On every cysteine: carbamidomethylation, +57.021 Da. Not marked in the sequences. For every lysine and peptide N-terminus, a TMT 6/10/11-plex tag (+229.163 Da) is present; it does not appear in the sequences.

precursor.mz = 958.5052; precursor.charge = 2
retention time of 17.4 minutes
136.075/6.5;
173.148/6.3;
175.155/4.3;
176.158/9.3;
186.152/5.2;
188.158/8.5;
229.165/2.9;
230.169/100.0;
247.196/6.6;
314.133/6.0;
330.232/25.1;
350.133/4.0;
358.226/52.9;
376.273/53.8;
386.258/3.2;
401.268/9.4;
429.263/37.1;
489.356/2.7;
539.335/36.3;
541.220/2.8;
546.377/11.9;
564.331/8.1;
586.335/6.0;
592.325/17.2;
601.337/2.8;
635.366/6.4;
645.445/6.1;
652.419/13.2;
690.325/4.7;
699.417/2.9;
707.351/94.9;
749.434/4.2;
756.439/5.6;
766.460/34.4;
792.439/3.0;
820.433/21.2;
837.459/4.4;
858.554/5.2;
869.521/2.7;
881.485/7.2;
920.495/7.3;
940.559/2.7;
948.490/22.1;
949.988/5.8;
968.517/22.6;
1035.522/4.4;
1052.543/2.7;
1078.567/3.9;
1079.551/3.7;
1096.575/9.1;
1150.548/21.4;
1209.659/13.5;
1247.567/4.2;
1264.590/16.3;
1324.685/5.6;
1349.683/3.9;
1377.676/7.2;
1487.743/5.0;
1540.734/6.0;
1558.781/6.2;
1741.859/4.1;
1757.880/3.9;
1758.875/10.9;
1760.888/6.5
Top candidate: QAYDLQSDNLYK
Assignment confidence: uncertain, 50%
Not ruled out: QAYDLQSDNIYK - uncertain, 50%
Measured neutral mass: 1914.996 Da
What each peak is, assuming the first:
y1 376.27
y2 539.34
y3 652.42
y4 766.46
y5 881.49
y6 968.52
y7 1096.58
y8 1209.66
y9 1324.69
y10 1487.74
y11 1558.78
b1 358.23
b2 429.26
b3 592.33
b4 707.35
b5 820.43
b6 948.49
b7 1035.52
b8 1150.55
b9 1264.59
b10 1377.68
b11 1540.73
y4-NH3 749.43
y7-H2O 1078.57
y7-NH3 1079.55
b4-NH3 690.33
b9-NH3 1247.57
a1 330.23
a2 401.27
a3 564.33
a5 792.44
a6 920.50
a10 1349.68
prec-NH3²⁺ 949.99
int AYD 350.13
imm Y 136.08
whole tag 230.17

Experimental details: Proteolysis was carried out with trypsin. The experiment used HCD for fragmentation.